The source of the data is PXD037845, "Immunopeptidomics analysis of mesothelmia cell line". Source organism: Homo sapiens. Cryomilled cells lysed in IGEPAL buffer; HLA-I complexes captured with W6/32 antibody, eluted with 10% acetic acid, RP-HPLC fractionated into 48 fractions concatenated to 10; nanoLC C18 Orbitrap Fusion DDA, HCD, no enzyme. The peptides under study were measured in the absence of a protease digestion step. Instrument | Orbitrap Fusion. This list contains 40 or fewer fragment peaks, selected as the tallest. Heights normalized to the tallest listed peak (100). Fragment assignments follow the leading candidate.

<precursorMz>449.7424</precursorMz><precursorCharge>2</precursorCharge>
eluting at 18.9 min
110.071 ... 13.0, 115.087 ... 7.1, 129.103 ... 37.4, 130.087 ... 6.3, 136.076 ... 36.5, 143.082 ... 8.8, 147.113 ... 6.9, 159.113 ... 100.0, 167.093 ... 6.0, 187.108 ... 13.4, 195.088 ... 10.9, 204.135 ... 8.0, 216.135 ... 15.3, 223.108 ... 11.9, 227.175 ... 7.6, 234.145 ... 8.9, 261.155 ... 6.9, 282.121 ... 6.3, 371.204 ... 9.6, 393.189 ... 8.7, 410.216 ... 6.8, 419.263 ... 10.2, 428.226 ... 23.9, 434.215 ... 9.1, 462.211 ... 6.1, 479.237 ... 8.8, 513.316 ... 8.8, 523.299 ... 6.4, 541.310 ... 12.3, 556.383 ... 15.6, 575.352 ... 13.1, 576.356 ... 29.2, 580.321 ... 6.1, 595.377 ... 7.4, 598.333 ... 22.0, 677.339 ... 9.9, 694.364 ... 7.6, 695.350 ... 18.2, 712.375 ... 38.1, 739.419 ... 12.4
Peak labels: 147.113 is y1 +K, 234.145 is y2 +S, 371.204 is y3 +H, 428.226 is y4 +G, 541.310 is y5 +I, 598.333 is y6 +G, 712.375 is y7 +N, 187.108 is b2 +SV, 129.103 is y1-18, 130.087 is y1-17, 216.135 is y2-18, 410.216 is y4-18, 523.299 is y5-18, 580.321 is y6-18, 694.364 is y7-18, 695.350 is y7-17, 159.113 is a2, 167.093 is internal-GH-28, 195.088 is internal-GH, 282.121 is internal-GHS, 110.071 is imm. H
Possible sequences:
* SVNGIGHSK, probability 99%
PTMs: none
Explained intensity: 62%
Bond coverage: 7 of 8